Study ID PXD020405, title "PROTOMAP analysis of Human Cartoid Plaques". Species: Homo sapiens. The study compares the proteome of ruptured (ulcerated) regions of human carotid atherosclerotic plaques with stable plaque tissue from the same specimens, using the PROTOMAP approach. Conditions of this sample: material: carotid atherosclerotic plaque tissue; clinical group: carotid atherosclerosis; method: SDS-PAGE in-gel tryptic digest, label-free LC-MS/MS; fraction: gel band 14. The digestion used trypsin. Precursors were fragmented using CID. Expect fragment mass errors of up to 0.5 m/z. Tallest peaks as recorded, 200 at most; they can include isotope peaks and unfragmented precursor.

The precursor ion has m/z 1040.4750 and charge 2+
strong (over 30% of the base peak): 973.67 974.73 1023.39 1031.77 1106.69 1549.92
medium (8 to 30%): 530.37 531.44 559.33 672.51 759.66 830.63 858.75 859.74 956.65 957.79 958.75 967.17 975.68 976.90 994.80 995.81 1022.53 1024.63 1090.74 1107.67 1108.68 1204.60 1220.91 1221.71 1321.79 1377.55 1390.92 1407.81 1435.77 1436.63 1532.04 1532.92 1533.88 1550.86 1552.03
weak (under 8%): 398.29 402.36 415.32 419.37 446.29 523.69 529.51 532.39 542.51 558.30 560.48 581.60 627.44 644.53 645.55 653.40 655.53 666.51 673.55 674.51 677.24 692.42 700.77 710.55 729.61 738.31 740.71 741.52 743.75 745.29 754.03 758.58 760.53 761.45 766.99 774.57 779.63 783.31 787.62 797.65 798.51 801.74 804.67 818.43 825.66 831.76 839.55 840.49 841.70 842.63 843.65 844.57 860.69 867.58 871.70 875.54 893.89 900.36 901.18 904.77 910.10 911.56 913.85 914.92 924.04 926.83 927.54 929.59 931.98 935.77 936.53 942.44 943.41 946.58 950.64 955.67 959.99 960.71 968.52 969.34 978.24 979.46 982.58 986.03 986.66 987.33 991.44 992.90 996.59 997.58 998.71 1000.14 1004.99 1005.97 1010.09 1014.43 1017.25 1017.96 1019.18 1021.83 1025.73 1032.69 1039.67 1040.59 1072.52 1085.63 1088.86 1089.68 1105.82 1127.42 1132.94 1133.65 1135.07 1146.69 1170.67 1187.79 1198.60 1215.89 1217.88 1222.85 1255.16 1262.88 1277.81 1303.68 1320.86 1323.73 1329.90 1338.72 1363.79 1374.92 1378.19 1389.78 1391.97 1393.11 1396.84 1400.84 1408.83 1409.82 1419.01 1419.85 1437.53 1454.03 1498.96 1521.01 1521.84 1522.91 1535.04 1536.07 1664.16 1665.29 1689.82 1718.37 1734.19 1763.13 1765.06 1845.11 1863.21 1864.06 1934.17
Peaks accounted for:
530.37: y5
758.58: y7 +NN
946.58: y9 +ST
1106.69: y10 +C(+57.02)
1221.71: y11 +D
1320.86: y12 +V
1407.81: y13 +S
446.29: b3 +C(+57.02)RE
559.33: b4 +I
672.51: b5 +L
759.66: b6 +S
858.75: b7 +V
973.67: b8 +D
1133.65: b9 +C(+57.02)
1220.91: b10 +S
1321.79: b11 +T
1435.77: b12 +N
1549.92: b13 +N
967.17: b17++
1204.60: y11-NH3
1389.78: y13-H2O
1390.92: y13-NH3
542.51: b4-NH3
655.53: b5-NH3
955.67: b8-H2O
956.65: b8-NH3
1532.04: b13-H2O
830.63: a7
560.48: b4 isotope
673.55: b5 isotope
760.53: b6 isotope
974.73: b8 isotope
1107.67: y10 isotope
1222.85: y11 isotope
1391.97: y13-NH3 isotope
1408.83: y13 isotope
1436.63: b12 isotope
1550.86: b13 isotope
Peptide: C(+57.02)REILSVDC(+57.02)STNNPSQAK via the M+1 peak
P(correct): 80%
Other possibilities: nothing close
Precursor neutral mass: 2078.935 Da (M+1 peak)